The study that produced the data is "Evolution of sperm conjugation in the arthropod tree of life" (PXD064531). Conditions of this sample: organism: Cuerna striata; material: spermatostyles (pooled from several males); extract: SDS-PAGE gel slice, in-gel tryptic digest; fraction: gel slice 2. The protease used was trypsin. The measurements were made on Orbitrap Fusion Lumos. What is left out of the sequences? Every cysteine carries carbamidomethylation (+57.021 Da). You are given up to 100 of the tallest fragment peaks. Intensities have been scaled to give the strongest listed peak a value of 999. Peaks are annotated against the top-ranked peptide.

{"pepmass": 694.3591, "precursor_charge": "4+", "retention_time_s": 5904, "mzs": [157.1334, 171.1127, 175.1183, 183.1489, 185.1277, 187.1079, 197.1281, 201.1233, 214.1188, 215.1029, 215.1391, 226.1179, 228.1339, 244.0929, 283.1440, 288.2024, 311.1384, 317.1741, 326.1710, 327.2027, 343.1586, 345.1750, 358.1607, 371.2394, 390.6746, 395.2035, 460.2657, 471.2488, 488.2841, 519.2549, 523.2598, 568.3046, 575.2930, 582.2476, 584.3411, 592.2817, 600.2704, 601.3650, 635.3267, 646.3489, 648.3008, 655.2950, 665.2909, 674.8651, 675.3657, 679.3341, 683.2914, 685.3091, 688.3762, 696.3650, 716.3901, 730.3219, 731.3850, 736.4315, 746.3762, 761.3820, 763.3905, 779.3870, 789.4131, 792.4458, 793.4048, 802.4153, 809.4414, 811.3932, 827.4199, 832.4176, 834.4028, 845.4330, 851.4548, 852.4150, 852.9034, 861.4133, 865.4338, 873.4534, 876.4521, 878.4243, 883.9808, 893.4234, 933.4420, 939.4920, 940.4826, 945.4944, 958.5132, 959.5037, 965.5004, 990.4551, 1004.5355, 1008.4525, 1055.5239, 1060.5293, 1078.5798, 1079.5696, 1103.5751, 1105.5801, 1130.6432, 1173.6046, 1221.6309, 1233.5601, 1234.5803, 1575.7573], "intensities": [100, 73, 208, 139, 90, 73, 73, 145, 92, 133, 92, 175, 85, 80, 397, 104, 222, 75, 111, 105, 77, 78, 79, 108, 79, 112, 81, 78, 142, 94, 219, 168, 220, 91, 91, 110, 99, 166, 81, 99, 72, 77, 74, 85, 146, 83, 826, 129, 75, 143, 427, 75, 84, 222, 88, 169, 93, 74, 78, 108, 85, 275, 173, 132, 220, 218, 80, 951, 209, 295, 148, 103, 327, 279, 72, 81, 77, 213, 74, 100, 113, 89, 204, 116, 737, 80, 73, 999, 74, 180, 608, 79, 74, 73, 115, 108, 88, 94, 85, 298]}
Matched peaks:
* 326.17 = int PID
* 343.16 = int VDQ
* 358.16 = int LED
* 390.67 = b7^2
* 395.20 = b4
* 471.25 = y4-NH3
* 488.28 = y4
* 523.26 = b5
* 568.30 = int PQKVD
* 584.34 = y5-NH3
* 601.37 = y5
* 655.30 = a6
* 683.29 = b6
* 696.37 = int PQKVDQ
* 716.39 = y6
* 827.42 = y7-H2O
* 845.43 = y7
* 852.42 = b15^2
* 865.43 = a8
* 883.98 = y15^2
* 893.42 = b8
* 958.51 = y8
* 965.50 = b17^2
* 990.46 = b9-H2O
* 1008.45 = b9
* 1233.56 = b11
* 1575.76 = b14
Top candidate: SGLHQCPIDPQKVDQLLEDLNQVK
ID confidence: very strong, 99%
Formula: C119H196N34O40S | Error: +0.1 ppm | Share of listed intensity explained: 45% | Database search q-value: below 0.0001 | Neutral mass: 2773.407 Da | Order not shown by the fragments: S1-H4, P10-Q11, K12-D14, N21-K24